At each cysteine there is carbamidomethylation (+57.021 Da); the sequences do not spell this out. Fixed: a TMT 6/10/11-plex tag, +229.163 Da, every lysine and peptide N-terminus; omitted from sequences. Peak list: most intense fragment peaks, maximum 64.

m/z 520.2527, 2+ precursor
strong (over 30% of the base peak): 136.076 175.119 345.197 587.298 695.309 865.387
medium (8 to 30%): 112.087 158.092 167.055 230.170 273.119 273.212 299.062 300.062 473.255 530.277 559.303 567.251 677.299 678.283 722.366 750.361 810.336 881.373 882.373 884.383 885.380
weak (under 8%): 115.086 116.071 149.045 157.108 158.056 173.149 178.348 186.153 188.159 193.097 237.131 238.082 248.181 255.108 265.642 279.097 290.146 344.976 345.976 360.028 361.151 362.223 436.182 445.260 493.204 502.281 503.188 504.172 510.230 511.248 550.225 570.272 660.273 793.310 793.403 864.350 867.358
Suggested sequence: DQGYGDR 0.70
Fragment ions:
* 112.087 = immonium R-NH3
* 136.076 = immonium Y
* 157.108 = y1-H2O
* 158.092 = y1-NH3
* 175.119 = y1
* 230.170 = intact tag
* 273.119 = y2-NH3
* 290.146 = y2
* 345.197 = b1
* 445.260 = a2
* 473.255 = b2
* 493.204 = y4-NH3
* 502.281 = a3
* 510.230 = y4
* 511.248 = precursor-H2O 2+
* 530.277 = b3
* 550.225 = y5-NH3
* 567.251 = y5
* 677.299 = y6-H2O
* 678.283 = y6-NH3
* 695.309 = y6
* 722.366 = a5
* 750.361 = b5
* 865.387 = b6

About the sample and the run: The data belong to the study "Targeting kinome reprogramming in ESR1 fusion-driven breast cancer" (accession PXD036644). Organisms in this study: Homo sapiens and Mus musculus. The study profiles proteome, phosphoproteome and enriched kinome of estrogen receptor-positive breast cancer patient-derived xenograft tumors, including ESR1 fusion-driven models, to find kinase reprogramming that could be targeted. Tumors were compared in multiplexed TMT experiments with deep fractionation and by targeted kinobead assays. Sample details: material: patient-derived xenograft tumor; clinical group: ER-positive breast cancer; fraction: 04. The peptides result from digestion with trypsin. Data were collected with HCD fragmentation on LTQ Orbitrap.